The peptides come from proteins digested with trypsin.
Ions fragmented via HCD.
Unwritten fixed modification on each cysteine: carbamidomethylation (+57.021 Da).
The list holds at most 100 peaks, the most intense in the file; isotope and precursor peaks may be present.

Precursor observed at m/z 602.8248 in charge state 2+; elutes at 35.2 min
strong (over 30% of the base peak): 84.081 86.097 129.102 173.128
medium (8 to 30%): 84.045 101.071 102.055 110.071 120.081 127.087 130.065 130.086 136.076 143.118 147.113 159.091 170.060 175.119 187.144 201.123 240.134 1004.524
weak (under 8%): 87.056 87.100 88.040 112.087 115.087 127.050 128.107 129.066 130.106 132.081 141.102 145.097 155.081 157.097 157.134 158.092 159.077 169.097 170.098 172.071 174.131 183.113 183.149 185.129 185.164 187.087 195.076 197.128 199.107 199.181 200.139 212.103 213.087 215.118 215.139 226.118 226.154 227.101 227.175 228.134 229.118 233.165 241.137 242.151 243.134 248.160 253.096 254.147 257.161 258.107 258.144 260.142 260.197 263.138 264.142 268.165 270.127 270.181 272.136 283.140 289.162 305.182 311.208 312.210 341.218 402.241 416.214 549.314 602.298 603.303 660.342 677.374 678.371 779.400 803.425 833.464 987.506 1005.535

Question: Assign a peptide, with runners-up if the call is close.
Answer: SIGNGVQFLNR [firm, 99%]

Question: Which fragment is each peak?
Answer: imm. Q-NH3 at 84.045, imm. L/I at 86.097, imm. N at 87.056, imm. L/I M+1 at 87.100, imm. Q at 101.071, imm. R-NH3 at 112.087, imm. F at 120.081, y1-NH3 at 158.092, a2 at 173.128, a2 M+1 at 174.131, y1 at 175.119, b2-H2O at 183.113, b2 at 201.123, b3-H2O at 240.134, b3 at 258.144, y2-NH3 at 272.136, y2 at 289.162, y3 at 402.241, y4 at 549.314, y5-NH3 at 660.342, y5 at 677.374, y5 M+1 at 678.371, y7 at 833.464, y9-NH3 at 987.506, y9 at 1004.524, y9 M+1 at 1005.535